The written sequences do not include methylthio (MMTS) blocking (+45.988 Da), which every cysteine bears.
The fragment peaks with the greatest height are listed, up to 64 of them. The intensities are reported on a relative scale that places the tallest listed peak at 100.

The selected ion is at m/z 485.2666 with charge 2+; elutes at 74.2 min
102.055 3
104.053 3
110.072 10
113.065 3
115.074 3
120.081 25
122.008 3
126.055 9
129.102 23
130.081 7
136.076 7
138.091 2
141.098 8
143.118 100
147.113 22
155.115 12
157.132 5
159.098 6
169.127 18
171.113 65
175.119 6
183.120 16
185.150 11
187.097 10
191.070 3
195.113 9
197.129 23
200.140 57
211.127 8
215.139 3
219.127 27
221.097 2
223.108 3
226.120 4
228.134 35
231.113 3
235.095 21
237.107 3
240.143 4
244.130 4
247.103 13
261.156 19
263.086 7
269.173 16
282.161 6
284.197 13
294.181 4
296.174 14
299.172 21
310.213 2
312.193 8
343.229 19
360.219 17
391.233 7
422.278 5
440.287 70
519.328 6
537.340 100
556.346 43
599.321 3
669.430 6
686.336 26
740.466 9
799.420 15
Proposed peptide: AVLCPPPVK
Confidence: high, 99%
Other candidates: none found
Elemental formula: C44H76N10O10S2
Calculated monoisotopic mass: 968.5187 Da
Error: -0.1 ppm
Explained intensity: 51%
Backbone bonds with an ion: 5 of 8
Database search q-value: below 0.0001
Residues the ladder does not order: A1-V2, P6-V8
Fragment assignments:
m/z 129.102: y1-H2O
m/z 143.118: a2
m/z 147.113: y1
m/z 171.113: b2
m/z 195.113: internal-PP
m/z 197.129: internal-PV
m/z 235.095: internal-LC-CO
m/z 263.086: internal-LC
m/z 269.173: y5++
m/z 284.197: b3
m/z 294.181: internal-PPV
m/z 391.233: internal-PPPV
m/z 422.278: y4-H2O
m/z 440.287: y4
m/z 537.340: y5
m/z 686.336: y6
m/z 799.420: y7

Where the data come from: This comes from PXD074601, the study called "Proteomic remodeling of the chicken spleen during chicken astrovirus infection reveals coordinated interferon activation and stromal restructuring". Sample origin: Gallus gallus. Cleavage enzyme: trypsin. Which instrument? Q Exactive.